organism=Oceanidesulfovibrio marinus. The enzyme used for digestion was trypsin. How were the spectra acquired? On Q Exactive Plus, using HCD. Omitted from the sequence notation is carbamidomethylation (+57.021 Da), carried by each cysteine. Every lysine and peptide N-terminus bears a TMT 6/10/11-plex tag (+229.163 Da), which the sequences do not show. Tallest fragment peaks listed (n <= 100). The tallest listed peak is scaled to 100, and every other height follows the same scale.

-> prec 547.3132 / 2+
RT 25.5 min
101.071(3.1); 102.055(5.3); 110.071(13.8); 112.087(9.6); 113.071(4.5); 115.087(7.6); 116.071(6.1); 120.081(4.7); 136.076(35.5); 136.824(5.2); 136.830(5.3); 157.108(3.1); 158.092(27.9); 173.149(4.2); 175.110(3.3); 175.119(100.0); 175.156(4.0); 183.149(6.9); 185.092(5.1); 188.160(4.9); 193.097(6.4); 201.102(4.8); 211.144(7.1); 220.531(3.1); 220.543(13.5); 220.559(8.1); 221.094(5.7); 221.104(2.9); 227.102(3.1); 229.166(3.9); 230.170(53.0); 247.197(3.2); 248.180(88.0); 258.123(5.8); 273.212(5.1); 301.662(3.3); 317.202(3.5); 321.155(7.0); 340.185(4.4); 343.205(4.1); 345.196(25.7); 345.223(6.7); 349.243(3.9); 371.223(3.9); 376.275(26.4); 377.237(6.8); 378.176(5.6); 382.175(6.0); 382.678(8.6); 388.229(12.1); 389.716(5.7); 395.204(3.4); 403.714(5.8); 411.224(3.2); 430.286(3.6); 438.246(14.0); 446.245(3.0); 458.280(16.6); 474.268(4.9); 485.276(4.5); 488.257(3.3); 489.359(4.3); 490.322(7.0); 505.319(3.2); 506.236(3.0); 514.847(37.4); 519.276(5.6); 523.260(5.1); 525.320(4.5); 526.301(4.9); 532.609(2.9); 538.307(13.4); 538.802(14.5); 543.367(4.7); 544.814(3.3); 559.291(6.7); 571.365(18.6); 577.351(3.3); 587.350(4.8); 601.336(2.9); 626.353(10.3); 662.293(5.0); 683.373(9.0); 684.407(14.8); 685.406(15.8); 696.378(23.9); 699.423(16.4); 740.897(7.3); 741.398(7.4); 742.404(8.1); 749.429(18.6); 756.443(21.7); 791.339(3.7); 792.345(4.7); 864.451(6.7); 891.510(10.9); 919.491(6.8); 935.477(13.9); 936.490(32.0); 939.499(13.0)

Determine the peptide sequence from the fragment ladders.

The precursor m/z of 547.3132 at charge 2+ translates to a neutral mass of 1092.612 Da.

Starting from water plus a proton (19.018), the y series reads from the C-terminus:
y1 175.119: +156.101 = R
y3 395.204: +220.085 = tentatively G + Y, order unknown
y4 523.260: +128.056 = Q
y6 749.429: +226.169 = tentatively L/I + L/I
Whole peptide (MH+) minus the last y ion: 344.19 = D with the terminal +229.16

b ions: N-terminus first, starting mass one proton (1.007):
b1 345.196: +344.189 = D with the terminal +229.16
b2 458.280: +113.084 = L/I
b3 571.365: +113.085 = L/I
b4 699.423: +128.058 = Q
b5 756.443: +57.020 = G
Subtract the last b ion from the whole peptide (MH+, less water): 319.17 = tentatively R + Y, order unknown

b 756.443 plus y 175.119 differs from the neutral mass plus two protons by 163.06 = Y

Spectrum assigned to DLIQGYR (calc. 1092.613 Da). The masses do not tell L from I, so that choice is not read from the ladders.

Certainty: almost certain
Ions assigned: 175.119 -> y1 | 395.204 -> y3 | 523.260 -> y4 | 749.429 -> y6 | 345.196 -> b1 | 458.280 -> b2 | 571.365 -> b3 | 699.423 -> b4 | 756.443 -> b5 | 157.108 -> y1-H2O | 158.092 -> y1-NH3 | 321.155 -> y2-NH3 | 378.176 -> y3-NH3 | 506.236 -> y4-NH3 | 317.202 -> a1 | 430.286 -> a2 | 543.367 -> a3 | 538.307 -> p-H2O(2+) | 538.802 -> p-NH3(2+) | 101.071 -> imm. Q | 112.087 -> imm. R-NH3 | 136.076 -> imm. Y | 230.170 -> tag ion